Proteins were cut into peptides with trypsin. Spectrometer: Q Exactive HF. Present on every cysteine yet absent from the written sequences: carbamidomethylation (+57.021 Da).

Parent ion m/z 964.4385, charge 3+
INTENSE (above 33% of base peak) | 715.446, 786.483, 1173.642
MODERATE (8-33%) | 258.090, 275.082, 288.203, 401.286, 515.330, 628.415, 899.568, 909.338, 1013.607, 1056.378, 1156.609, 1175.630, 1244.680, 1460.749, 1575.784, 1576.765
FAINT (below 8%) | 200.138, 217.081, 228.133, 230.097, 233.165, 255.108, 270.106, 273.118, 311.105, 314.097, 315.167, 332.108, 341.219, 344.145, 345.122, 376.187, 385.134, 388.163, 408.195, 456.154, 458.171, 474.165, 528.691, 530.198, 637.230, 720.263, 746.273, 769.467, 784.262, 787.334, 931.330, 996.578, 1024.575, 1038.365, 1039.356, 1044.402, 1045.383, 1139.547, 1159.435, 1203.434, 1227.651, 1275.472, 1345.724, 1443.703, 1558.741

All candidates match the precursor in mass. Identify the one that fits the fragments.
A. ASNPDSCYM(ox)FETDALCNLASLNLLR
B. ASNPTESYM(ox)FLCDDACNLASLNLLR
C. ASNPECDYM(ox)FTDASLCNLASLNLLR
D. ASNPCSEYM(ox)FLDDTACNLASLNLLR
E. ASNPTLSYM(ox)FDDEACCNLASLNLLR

D fits best. Count the b and y ions that match: 10 for A, 11 for B, 10 for C, 19 for D and 10 for E.

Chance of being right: 0.99
Ions assigned:
200.14 int(NL-CO)
217.08 int(SE)
228.13 int(NL)
230.10 int(PC-CO)
255.11 b3-H2O
258.09 int(PC)
273.12 b3
275.08 int(CN)
288.20 y2
311.11 int(YM(ox))
314.10 int(DDT-H2O)
315.17 int(SLN)
332.11 int(DDT)
341.22 int(LNL)
344.15 int(LDD)
345.12 int(PCS)
376.19 int(FLD)
388.16 int(CNL)
401.29 y3
408.20 int(M(ox)FL)
458.17 int(YM(ox)F)
474.17 int(PCSE)
515.33 y4
530.20 b5
628.42 y5
637.23 int(PCSEY)
715.45 y6
746.27 b7
769.47 y7-NH3
784.26 int(PCSEYM(ox))
786.48 y7
899.57 y8
909.34 b8
996.58 y9-NH3
1013.61 y9
1038.37 b9-H2O
1039.36 b9-NH3
1056.38 b9
1156.61 y10-NH3
1173.64 y10
1203.43 b10
1227.65 y11-NH3
1244.68 y11
1345.72 y12
1460.75 y13
1558.74 y14-NH3
1575.78 y14